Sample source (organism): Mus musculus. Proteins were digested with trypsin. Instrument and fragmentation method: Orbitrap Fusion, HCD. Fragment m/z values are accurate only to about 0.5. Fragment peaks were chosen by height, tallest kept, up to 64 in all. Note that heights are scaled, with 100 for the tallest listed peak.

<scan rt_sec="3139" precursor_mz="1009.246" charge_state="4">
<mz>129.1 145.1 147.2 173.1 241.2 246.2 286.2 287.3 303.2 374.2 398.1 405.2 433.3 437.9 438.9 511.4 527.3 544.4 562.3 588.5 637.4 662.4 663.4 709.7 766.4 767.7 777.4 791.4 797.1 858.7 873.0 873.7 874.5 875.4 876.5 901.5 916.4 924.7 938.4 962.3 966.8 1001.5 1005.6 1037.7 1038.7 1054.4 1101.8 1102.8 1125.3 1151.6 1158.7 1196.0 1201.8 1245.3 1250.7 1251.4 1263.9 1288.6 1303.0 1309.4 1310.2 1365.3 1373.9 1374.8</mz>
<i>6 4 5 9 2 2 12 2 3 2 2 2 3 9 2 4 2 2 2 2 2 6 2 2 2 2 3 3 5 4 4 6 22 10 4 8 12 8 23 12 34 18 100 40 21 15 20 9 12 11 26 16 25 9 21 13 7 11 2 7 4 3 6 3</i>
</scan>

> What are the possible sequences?
TALFENDKNAAIENDSVKPTRPSSNAIEFPDANCAGVK
Reliability: very strong, 99%

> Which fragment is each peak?
- 129.1: y1-H2O
- 145.1: a2
- 147.2: y1
- 173.1: b2
- 246.2: y2
- 286.2: b3
- 303.2: y3
- 374.2: y4
- 433.3: b4
- 437.9: y9++
- 511.4: y10++
- 562.3: b5
- 588.5: b11++
- 662.4: y7
- 663.4: y7 13C
- 766.4: b14++
- 777.4: y8
- 791.4: b7
- 874.5: y9
- 875.4: y9 13C
- 901.5: b8-H2O
- 916.4: y26+++
- 938.4: y18++
- 962.3: b27+++
- 1001.5: y29+++
- 1037.7: y20++
- 1054.4: b29+++
- 1101.8: y21++
- 1125.3: b31+++
- 1288.6: b12
- 1309.4: y25++
- 1373.9: y26++

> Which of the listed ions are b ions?
b2, b3, b4, b5, b7, b11, b12, b14, b27, b29 and b31.

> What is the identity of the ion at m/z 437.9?
The ion y9++ gives the peak at m/z 437.9; it corresponds to the last 9 residues (PDANCAGVK), charge 2+.

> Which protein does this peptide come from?
Leucine zipper protein 1 (Luzp1, Q8R4U7), residues 703 to 740; the same sequence is also encoded elsewhere (other genes: 1).

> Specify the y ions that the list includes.
y1, y2, y3, y4, y7, y8, y9, y10, y18, y20, y21, y25, y26 and y29.